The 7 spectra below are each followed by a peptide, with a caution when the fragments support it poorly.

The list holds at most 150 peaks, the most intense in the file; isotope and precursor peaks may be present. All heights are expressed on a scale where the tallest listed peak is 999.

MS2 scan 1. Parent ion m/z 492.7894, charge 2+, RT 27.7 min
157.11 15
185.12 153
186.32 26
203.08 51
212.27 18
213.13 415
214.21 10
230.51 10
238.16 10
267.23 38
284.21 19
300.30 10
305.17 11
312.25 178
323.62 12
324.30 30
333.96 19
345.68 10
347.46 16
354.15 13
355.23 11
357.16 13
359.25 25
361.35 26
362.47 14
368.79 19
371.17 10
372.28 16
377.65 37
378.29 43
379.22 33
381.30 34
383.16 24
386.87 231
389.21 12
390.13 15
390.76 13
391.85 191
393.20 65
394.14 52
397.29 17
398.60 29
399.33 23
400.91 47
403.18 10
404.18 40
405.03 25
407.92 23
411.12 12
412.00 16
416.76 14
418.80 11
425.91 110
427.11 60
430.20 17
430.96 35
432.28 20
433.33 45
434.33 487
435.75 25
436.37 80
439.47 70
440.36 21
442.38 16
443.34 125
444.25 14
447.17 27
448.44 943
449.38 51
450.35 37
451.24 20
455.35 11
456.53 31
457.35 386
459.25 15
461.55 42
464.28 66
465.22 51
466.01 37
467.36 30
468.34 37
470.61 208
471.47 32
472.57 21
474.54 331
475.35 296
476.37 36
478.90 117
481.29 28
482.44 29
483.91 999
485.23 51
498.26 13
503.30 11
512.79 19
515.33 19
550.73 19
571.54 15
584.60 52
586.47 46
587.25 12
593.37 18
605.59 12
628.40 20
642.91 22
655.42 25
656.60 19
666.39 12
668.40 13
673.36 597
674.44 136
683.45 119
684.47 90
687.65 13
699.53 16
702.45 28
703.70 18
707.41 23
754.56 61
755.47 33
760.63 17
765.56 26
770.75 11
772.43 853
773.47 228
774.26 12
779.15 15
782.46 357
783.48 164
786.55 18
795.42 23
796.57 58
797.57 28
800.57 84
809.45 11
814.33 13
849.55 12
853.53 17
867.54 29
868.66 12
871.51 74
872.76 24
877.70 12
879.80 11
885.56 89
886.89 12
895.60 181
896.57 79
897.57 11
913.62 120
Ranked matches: not identified
Neutral mass: 983.564 Da

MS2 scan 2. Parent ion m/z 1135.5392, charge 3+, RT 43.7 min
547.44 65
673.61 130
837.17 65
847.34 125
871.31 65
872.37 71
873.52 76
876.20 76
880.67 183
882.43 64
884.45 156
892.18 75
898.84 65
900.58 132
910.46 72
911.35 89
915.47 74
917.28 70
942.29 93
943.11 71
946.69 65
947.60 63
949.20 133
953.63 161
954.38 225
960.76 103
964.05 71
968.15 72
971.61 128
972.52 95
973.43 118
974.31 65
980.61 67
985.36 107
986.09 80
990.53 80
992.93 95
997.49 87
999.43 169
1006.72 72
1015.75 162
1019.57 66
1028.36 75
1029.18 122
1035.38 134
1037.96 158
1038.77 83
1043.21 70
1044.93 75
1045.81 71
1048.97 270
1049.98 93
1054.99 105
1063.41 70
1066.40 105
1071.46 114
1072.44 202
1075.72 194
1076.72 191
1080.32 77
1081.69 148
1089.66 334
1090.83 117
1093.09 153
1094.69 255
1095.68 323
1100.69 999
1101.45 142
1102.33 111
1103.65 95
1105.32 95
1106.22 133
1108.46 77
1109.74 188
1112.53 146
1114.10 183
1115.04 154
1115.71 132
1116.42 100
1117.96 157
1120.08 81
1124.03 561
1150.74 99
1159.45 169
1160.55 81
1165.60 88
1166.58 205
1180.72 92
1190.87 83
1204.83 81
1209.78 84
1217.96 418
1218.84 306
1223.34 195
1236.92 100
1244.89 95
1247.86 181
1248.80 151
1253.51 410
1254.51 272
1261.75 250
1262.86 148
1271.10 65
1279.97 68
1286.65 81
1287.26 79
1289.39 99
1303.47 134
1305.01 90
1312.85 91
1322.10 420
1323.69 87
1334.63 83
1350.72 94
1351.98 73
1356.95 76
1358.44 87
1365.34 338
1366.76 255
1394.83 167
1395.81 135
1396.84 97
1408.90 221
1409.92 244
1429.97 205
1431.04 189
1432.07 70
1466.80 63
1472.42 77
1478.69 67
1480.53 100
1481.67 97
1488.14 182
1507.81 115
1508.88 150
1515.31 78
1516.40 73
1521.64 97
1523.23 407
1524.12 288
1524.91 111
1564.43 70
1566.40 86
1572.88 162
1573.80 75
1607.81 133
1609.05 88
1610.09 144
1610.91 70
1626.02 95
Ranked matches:
- TC[Carbamidomethyl]VADESHAGC[Propionamide]EKSLHTLFGDELC[Carbamidomethyl]KVASLR 70%
Neutral mass: 3403.596 Da
Assignments: 673.61 is y6+, 946.69 is y8+, 1075.72 is y9+, 1394.83 is y12+, 1507.81 is y13+, 873.52 is y15++, 973.43 is y17++, 1217.96 is y21++, 1253.51 is y22++, 1322.10 is y23++, 1365.34 is y24++, 1429.97 is y25++, 1028.36 is b10+, 898.84 is b16++, 1165.60 is b21++, 1286.65 is b23++, 1366.76 is b24++, 882.43 is b8-H2O+, 1395.81 is y12+ isotope

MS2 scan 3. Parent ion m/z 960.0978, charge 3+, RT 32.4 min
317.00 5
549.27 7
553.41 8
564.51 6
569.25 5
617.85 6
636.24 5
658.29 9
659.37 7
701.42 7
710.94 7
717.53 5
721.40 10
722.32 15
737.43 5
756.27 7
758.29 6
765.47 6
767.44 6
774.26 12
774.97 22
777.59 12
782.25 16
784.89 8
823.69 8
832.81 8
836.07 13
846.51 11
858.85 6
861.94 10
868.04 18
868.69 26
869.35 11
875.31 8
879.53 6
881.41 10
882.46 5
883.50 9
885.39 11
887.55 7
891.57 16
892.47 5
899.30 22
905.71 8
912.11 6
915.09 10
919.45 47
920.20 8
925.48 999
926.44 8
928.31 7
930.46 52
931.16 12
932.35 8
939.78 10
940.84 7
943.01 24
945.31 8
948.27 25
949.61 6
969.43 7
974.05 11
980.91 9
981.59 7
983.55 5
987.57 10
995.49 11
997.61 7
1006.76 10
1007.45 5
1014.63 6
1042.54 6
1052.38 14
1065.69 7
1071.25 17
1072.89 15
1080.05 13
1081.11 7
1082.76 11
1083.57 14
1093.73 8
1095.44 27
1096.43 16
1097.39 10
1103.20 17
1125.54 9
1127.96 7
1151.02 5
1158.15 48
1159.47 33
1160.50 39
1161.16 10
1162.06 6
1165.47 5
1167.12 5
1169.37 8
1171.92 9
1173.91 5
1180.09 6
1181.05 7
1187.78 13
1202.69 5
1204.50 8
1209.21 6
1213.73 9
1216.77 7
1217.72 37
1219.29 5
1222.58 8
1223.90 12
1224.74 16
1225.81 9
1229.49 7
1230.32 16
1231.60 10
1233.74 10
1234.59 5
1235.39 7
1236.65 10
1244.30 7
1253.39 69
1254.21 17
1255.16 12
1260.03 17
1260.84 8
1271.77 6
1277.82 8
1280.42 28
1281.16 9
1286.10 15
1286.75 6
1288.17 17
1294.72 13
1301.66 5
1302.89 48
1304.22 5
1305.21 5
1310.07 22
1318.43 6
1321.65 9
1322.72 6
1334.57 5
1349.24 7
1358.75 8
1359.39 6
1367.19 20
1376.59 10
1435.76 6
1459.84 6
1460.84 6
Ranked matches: unassigned
Neutral mass: 2877.272 Da

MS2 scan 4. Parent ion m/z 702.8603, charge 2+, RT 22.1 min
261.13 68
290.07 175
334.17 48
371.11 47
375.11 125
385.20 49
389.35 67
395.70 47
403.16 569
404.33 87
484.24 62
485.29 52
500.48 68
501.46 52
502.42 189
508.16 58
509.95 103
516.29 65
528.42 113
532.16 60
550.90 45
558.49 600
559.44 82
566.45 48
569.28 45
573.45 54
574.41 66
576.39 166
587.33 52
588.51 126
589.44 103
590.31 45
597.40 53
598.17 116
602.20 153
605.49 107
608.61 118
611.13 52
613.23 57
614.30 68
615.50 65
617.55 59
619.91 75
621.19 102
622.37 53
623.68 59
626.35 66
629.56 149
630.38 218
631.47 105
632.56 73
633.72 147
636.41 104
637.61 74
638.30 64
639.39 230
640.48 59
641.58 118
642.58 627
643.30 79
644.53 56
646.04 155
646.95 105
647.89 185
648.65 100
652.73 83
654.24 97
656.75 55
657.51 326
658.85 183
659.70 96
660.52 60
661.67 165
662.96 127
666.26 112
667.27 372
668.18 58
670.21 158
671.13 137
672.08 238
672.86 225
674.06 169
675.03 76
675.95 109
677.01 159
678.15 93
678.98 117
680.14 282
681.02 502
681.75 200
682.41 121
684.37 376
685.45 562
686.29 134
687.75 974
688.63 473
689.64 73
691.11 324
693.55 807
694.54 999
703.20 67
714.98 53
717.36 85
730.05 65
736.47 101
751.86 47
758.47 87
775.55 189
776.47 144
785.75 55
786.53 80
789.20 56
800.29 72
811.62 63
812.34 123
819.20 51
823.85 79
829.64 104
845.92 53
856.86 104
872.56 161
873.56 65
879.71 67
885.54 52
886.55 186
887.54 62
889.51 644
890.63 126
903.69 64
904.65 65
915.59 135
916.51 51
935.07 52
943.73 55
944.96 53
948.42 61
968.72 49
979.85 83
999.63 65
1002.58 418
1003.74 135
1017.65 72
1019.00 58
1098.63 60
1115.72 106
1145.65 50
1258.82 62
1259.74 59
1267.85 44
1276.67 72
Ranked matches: none found
Neutral mass: 1403.706 Da

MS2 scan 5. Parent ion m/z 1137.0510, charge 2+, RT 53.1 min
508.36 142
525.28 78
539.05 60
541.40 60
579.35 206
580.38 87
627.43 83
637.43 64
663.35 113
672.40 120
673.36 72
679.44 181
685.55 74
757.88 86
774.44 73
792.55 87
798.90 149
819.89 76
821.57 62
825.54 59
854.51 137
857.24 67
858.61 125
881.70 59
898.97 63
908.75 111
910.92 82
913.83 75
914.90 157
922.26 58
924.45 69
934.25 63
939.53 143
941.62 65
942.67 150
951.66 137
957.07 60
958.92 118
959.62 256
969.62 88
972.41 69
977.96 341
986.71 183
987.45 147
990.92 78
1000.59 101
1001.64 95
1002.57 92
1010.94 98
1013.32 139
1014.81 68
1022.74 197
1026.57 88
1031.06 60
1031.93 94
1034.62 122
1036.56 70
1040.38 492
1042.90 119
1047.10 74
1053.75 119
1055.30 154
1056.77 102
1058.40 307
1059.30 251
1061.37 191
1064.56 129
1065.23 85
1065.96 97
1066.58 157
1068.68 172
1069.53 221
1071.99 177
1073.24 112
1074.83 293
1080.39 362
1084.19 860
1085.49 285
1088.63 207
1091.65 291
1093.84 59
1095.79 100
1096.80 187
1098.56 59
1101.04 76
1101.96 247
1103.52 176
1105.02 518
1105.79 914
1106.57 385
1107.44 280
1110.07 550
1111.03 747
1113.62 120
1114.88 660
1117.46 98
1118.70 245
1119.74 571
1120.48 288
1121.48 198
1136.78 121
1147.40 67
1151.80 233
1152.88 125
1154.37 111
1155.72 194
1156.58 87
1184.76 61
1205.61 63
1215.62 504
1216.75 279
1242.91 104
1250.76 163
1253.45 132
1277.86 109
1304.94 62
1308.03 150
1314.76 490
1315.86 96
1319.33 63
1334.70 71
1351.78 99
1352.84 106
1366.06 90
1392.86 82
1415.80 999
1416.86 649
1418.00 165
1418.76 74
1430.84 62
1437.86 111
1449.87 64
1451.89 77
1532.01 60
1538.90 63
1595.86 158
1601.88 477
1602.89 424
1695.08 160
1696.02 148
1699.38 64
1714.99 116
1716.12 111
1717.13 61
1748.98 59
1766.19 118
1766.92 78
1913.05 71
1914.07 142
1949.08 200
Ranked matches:
- ATEEQLK[Carboxymethyl]TVM[Oxidation]ENFVAFVDK 75%
Neutral mass: 2272.087 Da
Assignments: 508.36 is y4+, 579.35 is y5+, 825.54 is y7+, 939.53 is y8+, 1068.68 is y9+, 1215.62 is y10+, 1314.76 is y11+, 1415.80 is y12+, 1601.88 is y13+, 1714.99 is y14+, 922.26 is y15++, 986.71 is y16++, 672.40 is b6+, 959.62 is b8+, 1205.61 is b10+, 1334.70 is b11+, 1595.86 is b13+, 1913.05 is b16+, 957.07 is b16++, 541.40 is b5-H2O+, 941.62 is b8-H2O+, 1430.84 is b12-H2O+, 1748.98 is b15-NH3+, 580.38 is y5+ isotope, 1216.75 is y10+ isotope, 1315.86 is y11+ isotope, 1416.86 is y12+ isotope, 1602.89 is y13+ isotope, 1716.12 is y14+ isotope

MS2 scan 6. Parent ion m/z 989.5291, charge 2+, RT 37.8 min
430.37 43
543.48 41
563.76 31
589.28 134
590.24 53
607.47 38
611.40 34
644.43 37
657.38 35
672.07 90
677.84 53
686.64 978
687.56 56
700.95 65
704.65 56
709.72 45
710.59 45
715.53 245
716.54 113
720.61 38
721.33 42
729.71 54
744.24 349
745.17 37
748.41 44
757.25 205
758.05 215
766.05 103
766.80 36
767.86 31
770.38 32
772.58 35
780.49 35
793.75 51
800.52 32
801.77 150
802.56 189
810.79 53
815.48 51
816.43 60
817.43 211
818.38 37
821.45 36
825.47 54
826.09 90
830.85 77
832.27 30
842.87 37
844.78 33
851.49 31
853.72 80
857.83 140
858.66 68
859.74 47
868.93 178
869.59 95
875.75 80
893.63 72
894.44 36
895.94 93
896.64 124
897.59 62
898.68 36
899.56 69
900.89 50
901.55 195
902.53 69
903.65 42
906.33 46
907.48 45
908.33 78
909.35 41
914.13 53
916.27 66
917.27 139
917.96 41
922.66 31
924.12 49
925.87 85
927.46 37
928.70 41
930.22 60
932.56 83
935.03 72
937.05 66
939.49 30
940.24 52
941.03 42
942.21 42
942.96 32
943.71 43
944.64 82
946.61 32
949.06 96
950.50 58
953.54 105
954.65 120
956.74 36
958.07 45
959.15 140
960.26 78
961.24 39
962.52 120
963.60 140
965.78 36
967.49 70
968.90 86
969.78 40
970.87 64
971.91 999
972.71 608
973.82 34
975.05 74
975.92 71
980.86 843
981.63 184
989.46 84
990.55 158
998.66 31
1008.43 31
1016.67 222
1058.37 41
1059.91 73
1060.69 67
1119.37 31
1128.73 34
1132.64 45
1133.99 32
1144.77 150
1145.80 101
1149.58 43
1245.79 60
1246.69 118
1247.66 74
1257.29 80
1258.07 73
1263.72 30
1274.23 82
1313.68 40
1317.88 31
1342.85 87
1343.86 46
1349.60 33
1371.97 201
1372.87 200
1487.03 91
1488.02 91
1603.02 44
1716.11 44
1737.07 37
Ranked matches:
- QLSYN[Deamidated]NIKDADATLALVK 85%
- QLSYNN[Deamidated]IKDADATLALVK 15%
Chemical formula: C87H144N22O30
Theoretical neutral mass: 1977.0419 Da
Backbone bonds with an ion: 12 of 17
Neutral mass: 1977.044 Da
Residues whose order the peaks leave open: S3-Y4, A10-D11, A15-K18
Assignments, taking the likeliest candidate: 430.37 is y4+, 543.48 is y5+, 644.43 is y6+, 715.53 is y7+, 901.55 is y9+, 1016.67 is y10+, 1144.77 is y11+, 1371.97 is y13+, 686.64 is y13++, 1487.03 is y14+, 744.24 is y14++, 1737.07 is y16+, 925.87 is y17++, 607.47 is b5+, 721.33 is b6+, 962.52 is b8+, 1263.72 is b11+, 998.66 is y10-H2O+, 589.28 is b5-H2O+, 816.43 is b7-H2O+, 817.43 is b7-NH3+, 944.64 is b8-H2O+, 1246.69 is b11-NH3+, 980.86 is parent-H2O++, 716.54 is y7+ isotope, 818.38 is b7-NH3+ isotope, 902.53 is y9+ isotope, 1145.80 is y11+ isotope, 1247.66 is b11-NH3+ isotope, 1372.87 is y13+ isotope, 1488.02 is y14+ isotope

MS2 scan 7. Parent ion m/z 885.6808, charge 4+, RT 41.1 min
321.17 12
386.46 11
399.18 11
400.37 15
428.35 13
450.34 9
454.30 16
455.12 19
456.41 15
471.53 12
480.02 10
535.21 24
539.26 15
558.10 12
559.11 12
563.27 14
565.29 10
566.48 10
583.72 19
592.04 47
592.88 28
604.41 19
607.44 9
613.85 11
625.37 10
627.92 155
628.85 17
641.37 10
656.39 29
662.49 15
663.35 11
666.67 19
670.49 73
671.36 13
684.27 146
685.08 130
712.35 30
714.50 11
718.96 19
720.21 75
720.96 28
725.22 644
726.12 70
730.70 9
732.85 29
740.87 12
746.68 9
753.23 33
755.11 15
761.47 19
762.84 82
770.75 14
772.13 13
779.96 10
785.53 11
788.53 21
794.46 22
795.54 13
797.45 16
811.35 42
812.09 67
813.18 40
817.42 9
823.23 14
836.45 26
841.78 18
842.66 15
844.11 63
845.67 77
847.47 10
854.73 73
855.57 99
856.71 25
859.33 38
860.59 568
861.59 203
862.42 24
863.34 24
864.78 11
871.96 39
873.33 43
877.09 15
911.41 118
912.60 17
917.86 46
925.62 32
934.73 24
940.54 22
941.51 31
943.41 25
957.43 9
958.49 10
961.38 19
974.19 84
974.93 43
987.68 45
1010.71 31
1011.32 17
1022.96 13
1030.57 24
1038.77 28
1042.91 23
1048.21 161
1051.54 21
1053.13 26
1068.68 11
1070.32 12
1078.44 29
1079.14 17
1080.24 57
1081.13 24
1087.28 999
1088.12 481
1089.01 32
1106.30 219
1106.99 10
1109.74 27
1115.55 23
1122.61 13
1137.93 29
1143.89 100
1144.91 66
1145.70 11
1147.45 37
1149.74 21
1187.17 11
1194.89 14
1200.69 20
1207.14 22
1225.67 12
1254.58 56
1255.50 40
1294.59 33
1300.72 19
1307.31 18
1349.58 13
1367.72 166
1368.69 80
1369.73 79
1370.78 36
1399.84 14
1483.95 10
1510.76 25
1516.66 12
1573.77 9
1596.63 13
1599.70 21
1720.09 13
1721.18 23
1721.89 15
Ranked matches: no peptide assigned
Neutral mass: 3538.694 Da

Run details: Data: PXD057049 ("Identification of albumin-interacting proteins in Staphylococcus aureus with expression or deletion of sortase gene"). Sample organism: Staphylococcus aureus. The study examines how Staphylococcus aureus forms biofilms in vivo, where albumin is a major matrix component. Proteins from wild-type and sortase A (srtA) deletion mutant cell extracts were pulled down with albumin-conjugated beads, in triplicate, to find cell wall proteins that bind albumin. The sample: genotype: srtA deletion; treatment: albumin bait; extract: albumin pull-down. The proteins were cleaved with trypsin. Spectra were acquired by CID fragmentation; the instrument was LTQ Orbitrap Elite. The fragment scans are low resolution (about ±0.5 m/z).